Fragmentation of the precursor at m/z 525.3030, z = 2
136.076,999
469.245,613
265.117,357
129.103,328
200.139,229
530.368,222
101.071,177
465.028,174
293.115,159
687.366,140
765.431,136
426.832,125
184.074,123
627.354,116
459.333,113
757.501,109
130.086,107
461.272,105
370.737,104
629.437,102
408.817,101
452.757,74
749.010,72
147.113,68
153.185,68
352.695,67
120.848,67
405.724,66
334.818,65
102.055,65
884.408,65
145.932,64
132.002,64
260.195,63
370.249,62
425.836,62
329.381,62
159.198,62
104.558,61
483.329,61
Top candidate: YEQVAKALK
ID confidence: 0.99
Next best: -
Mods: none
Formula: C48H80N12O14
Error: -0.2 ppm
Bonds covered: 6 of 8
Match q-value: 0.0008
From protein: Chloride intracellular channel protein 1 (CLIC1, O00299)
Location: 233-241
Species: Homo sapiens
Measured neutral mass: 1048.591 Da
Residues the ladder does not order: Y1-E2, K6-A7
Fragment ions: y1 (147.113); y2 (260.195); y4 (459.333); y5 (530.368); y6 (629.437); y7 (757.501); b2 (293.115); y1-H2O (129.103); y1-NH3 (130.086); y7-NH3²⁺ (370.737); a2 (265.117); internal AK (200.139); internal VAKA (370.249); immonium Q (101.071); immonium E (102.055); immonium Y (136.076)

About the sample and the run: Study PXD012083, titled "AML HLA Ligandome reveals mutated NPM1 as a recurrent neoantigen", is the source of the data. Species: Homo sapiens. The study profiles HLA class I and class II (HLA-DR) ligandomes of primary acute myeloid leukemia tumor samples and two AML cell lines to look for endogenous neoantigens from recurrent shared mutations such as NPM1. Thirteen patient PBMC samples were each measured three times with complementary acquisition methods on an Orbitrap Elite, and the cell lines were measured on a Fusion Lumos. Cell lysis, HLA class I capture with W6/32 or HLA-DR capture with L243 on Protein A Sepharose, acetic acid elution, MWCO filtration, C18 StageTip desalting; nanoLC-MS/MS on in-house C18 columns, Orbitrap Elite (patients) or Fusion Lumos (cell lines). Sample conditions: material: peripheral blood mononuclear cells; clinical group: acute myeloid leukemia; extract: HLA-bound peptides (immunoprecipitation). Protease treatment was omitted before the peptides were measured. Fragmentation type: HCD.